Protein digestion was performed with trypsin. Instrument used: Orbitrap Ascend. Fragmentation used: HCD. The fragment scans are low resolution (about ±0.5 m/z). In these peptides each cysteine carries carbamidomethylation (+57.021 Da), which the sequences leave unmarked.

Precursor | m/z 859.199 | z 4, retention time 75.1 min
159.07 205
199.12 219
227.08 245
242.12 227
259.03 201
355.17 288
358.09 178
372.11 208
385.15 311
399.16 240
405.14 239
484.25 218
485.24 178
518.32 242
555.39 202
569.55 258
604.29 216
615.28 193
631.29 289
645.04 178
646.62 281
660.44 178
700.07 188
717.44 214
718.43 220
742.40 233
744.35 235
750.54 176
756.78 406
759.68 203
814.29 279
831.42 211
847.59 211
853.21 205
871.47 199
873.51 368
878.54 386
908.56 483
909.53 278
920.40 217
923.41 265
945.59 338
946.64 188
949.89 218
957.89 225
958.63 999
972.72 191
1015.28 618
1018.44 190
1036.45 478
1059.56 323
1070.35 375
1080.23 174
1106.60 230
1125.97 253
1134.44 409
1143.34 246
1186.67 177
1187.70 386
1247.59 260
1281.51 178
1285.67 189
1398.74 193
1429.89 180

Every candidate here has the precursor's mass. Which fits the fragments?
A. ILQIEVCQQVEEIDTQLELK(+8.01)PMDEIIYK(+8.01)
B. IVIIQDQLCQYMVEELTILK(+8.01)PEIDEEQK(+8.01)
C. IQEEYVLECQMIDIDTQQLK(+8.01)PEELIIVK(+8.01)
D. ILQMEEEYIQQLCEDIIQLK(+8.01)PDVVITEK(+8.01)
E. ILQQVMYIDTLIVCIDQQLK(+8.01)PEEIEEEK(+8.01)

Option D, ILQMEEEYIQQLCEDIIQLK(+8.01)PDVVITEK(+8.01).

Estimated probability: 0.99
Peak labels: 199.12 [a2] | 227.08 [b2] | 355.17 [b3] | 385.15 [y3] | 615.28 [b5] | 700.07 [y12++] | 744.35 [b6] | 756.78 [y13++ or y19-H2O+++] | 814.29 [y14++] | 873.51 [b7] | 878.54 [y15++] | 908.56 [y8] | 909.53 [y8 isotope] | 958.63 [y16++] | 1015.28 [y17++] | 1018.44 [b16++ or b8-H2O] | 1036.45 [b8] | 1070.35 [y18-H2O++ or y26+++] | 1143.34 [y19++] | 1186.67 [b19-H2O++] | 1281.51 [y21++] | 1285.67 [y11] | 1398.74 [y12]